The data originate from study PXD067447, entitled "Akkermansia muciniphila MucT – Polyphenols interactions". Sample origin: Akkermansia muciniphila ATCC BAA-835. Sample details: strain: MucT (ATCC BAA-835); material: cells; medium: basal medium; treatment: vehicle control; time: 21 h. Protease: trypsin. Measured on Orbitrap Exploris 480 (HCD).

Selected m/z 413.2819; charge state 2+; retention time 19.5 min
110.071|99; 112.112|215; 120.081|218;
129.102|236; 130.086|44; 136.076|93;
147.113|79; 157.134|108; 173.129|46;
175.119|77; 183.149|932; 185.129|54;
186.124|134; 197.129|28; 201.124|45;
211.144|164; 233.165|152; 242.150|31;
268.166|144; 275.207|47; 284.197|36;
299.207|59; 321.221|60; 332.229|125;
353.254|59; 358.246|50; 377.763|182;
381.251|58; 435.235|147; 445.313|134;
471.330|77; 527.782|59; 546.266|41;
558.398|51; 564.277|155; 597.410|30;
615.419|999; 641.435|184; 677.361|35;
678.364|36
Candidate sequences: unidentified